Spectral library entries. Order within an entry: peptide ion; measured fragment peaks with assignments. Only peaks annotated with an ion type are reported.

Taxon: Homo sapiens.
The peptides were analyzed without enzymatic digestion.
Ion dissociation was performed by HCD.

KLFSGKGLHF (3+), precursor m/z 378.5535
101.107 4 a(1)
110.071 56 imm H
120.081 100 imm F
166.087 15 y(1)
186.124 6 b(3)-H2O++
207.113 7 int(FS-CO)
214.190 3 a(2)
224.176 3 b(2)-H2O
225.160 7 b(2)-NH3
233.165 21 int(LF-CO)
235.108 3 int(FS)
251.151 4 int(LH)
261.160 6 int(LF)
273.156 4 int(SGK)
285.135 5 y(2)-H2O
303.145 56 y(2)
308.172 15 int(GLH)
329.688 3 y(6)++
330.177 4 int(SGKG)
372.228 3 b(3)-NH3
373.203 8 y(7)++
389.257 3 b(3)
416.230 4 y(3)
436.266 3 int(KGLH)
446.739 5 y(8)++
473.251 17 y(4)
601.347 5 y(5)
658.369 10 y(6)
727.389 9 y(7)-H2O
745.400 26 y(7)
892.467 8 y(8)
Conf.: 0.99

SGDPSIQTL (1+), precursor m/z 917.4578
132.102 26 y(1)
260.088 42 b(3)
280.166 61 int(PSI-H2O)
282.109 20 int(DPS-H2O)
298.176 38 int(PSI)
300.120 11 int(DPS)
329.183 8 int(SIQ)
339.130 9 b(4)-H2O
343.198 72 y(3)-H2O
357.141 19 b(4)
361.208 23 y(3)
426.163 79 b(5)-H2O
426.236 65 int(PSIQ)
444.173 49 b(5)
456.282 9 y(4)-H2O
527.285 13 int(PSIQT)
529.261 19 a(6)
539.247 100 b(6)-H2O
557.257 91 b(6)
640.373 13 y(6)-H2O
641.348 8 y(6)-NH3
658.380 36 y(6)
667.309 15 b(7)-H2O
685.315 41 b(7)
768.351 9 b(8)-H2O
786.362 15 b(8)
Conf.: 0.99

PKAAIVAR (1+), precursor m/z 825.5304
112.087 3 imm R-NH3
129.112 2 imm R
175.119 53 y(1)
226.154 21 b(2)
246.156 6 y(2)
256.166 10 int(AAI)
297.191 12 b(3)
340.234 8 a(4)
345.225 5 y(3)
355.235 8 int(AAIV)
368.229 39 b(4)
453.317 29 a(5)
481.314 57 b(5)
529.349 8 y(5)
552.386 19 a(6)
580.380 49 b(6)
651.418 36 b(7)
807.517 31 p-H2O
808.504 100 p-NH3
Conf.: 0.98